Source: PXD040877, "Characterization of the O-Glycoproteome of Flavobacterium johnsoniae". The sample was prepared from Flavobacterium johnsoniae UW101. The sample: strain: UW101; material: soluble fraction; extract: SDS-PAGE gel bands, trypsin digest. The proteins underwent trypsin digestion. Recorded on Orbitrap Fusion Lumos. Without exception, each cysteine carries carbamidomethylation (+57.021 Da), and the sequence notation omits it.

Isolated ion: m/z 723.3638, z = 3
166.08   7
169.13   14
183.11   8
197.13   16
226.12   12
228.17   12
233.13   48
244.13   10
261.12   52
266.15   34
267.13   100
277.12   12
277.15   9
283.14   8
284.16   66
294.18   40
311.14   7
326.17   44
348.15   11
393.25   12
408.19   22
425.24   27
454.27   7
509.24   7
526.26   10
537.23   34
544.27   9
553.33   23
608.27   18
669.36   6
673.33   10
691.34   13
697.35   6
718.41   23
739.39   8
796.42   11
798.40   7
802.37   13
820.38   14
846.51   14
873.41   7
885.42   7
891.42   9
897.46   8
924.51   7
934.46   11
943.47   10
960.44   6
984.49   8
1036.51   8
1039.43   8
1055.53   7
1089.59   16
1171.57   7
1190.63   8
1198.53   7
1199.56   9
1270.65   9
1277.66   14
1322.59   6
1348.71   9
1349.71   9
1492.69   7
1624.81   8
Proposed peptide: [Delta:H(2)C(2)]-EKPYFEASTGADKPVEVKF, probability 90%
PTMs: an acetaldehyde adduct on the N-terminus
Monoisotopic mass: 2167.0837 Da
Precursor mass error: -6.5 ppm
Explained intensity: 82%
Bond coverage: 12 of 18
Species: Flavobacterium johnsoniae
Interpreted peaks: y1 at 166.08 | y3²⁺ at 197.13 | int. VK at 228.17 | int. PY-CO at 233.13 | int. DK at 244.13 | int. PY at 261.12 | b2-H2O at 266.15 | b2-NH3 at 267.13 | int. FE at 277.12 | y2-NH3 at 277.15 | int. YF-CO at 283.14 | b2 at 284.16 | y2 at 294.18 | int. YF at 311.14 | int. PVE at 326.17 | int. FEA at 348.15 | y3 at 393.25 | int. PYF at 408.19 | int. PVEV at 425.24 | int. KPVE at 454.27 | b4-H2O at 526.26 | int. PYFE at 537.23 | b4 at 544.27 | int. PVEVK at 553.33 | int. PYFEA at 608.27 | b5-H2O at 673.33 | b5 at 691.34 | y6 at 718.41 | b6-H2O at 802.37 | b6 at 820.38 | y7 at 846.51 | b7-H2O at 873.41 | b7 at 891.42 | y17-NH3²⁺ at 934.46 | b8-H2O at 960.44 | y10 at 1089.59 | y11 at 1190.63 | y12 at 1277.66 | b12 at 1322.59 | y13 at 1348.71 | y13 M+1 at 1349.71 | y15 at 1624.81